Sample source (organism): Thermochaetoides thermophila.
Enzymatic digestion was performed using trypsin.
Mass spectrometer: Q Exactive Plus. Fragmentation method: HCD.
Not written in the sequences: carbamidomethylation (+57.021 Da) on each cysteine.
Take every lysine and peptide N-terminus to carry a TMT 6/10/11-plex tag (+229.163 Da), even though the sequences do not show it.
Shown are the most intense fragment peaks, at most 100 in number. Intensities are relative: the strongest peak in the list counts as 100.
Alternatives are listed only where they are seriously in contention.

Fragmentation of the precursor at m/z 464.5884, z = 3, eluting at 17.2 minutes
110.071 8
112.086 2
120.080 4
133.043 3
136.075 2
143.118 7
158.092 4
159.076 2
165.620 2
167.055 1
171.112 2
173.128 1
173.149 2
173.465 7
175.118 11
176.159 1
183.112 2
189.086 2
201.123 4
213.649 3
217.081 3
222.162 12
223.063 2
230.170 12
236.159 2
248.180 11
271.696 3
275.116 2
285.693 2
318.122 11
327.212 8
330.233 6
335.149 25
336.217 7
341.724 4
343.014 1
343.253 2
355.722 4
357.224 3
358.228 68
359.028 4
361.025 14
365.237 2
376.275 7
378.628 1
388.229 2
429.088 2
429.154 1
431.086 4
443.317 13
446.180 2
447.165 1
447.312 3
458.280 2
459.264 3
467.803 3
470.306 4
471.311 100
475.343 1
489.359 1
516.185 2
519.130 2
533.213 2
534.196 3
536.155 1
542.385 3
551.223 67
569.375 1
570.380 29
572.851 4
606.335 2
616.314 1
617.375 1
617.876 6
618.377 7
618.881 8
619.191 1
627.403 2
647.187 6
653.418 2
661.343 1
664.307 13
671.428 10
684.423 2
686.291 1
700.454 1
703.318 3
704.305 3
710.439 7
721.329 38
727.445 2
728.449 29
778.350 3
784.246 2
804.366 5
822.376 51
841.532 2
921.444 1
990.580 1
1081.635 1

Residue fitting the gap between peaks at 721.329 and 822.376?
The spacing of 101.047 matches threonine (T), whose residue mass is 101.048.

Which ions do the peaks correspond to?
175.118 y1 +R, 335.149 y2 +C, 551.223 y4 +SE, 664.307 y5 +L, 721.329 y6 +G, 822.376 y7 +T, 921.444 y8 +V, 358.228 b1 +Q, 471.311 b2 +I, 570.380 b3 +V, 671.428 b4 +T, 728.449 b5 +G, 841.532 b6 +L, 158.092 y1-NH3, 318.122 y2-NH3, 446.180 y3-H2O, 447.165 y3-NH3, 533.213 y4-H2O, 534.196 y4-NH3, 703.318 y6-H2O, 704.305 y6-NH3, 804.366 y7-H2O, 653.418 b4-H2O, 710.439 b5-H2O, 330.233 a1, 443.317 a2, 542.385 a3, 700.454 a5, 143.118 GL-CO internal, 159.076 TG internal, 171.112 GL internal, 173.128 VT-CO internal, 183.112 VT-H2O internal, 189.086 SE-CO internal, 201.123 VT internal, 217.081 SE internal, 112.086 imm. R-NH3, 133.043 imm. C(cam), 230.170 whole tag

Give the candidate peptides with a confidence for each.
QIVTGLSECR (prob. 0.99)

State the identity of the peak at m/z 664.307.
What appears at m/z 664.307 is y5, namely the last 5 residues (LSECR), charge 1+.